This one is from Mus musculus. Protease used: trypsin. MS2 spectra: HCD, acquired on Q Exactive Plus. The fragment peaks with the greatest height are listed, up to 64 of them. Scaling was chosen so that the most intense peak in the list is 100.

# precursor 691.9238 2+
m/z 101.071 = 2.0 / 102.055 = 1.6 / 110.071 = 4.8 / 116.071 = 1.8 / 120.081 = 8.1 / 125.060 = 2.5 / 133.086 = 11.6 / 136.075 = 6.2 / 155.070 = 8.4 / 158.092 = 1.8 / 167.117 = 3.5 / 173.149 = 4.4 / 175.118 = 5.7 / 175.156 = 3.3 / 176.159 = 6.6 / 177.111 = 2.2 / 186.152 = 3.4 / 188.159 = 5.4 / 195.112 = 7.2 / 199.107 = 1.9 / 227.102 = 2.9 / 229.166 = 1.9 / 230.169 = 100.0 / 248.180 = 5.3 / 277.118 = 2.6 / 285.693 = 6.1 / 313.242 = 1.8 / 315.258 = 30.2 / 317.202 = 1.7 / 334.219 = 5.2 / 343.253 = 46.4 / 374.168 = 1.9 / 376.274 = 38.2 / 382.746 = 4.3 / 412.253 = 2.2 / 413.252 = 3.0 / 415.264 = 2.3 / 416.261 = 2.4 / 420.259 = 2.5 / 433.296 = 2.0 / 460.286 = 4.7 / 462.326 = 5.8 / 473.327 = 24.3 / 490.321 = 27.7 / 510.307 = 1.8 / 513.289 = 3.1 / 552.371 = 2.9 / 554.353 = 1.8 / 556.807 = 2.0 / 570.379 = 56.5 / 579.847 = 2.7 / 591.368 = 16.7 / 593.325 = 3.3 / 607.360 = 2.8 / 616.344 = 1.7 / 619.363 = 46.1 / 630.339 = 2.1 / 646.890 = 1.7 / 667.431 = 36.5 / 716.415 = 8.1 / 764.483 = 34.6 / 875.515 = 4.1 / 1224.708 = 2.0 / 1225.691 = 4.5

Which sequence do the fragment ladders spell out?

Precursor m/z 691.9238 at 2+ works out to 1381.833 Da neutral mass.

y-ion series, C-terminus onward, starting at 19.018 (water plus a proton):
y1 376.274: +357.256 = K(+229.16)
y2 473.327: +97.053 = P
y3 570.379: +97.052 = P
y4 667.431: +97.052 = P
y5 764.483: +97.052 = P
From the final y ion to the whole peptide (MH+): 618.36 = a gap that this step does not resolve

b series, read from the N-terminus, beginning at a proton (1.007):
b1 343.253: +342.246 = L/I with the terminal +229.16
b2 490.321: +147.068 = F
b3 619.363: +129.042 = E
b4 716.415: +97.052 = P

[TMT6plex]-IFEPPPPK[TMT6plex] is the matched peptide, and its calculated mass is 1381.838 Da. Telling L from I takes more than these masses.

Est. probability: 99%
Fragment ions: 102.055 -> imm(E) | 120.081 -> imm(F) | 167.117 -> int PP-CO | 195.112 -> int PP | 199.107 -> int EP-CO | 227.102 -> int EP | 230.169 -> intact tag | 277.118 -> int FE | 315.258 -> a_1+ | 334.219 -> y_4++ | 343.253 -> b_1+ | 374.168 -> int FEP | 376.274 -> y_1+ | 382.746 -> y_5++ | 462.326 -> a_2+ | 473.327 -> y_2+ | 490.321 -> b_2+ | 552.371 -> y_3-H2O+ | 570.379 -> y_3+ | 591.368 -> a_3+ | 619.363 -> b_3+ | 667.431 -> y_4+ | 716.415 -> b_4+ | 764.483 -> y_5+ | 875.515 -> y_6-H2O+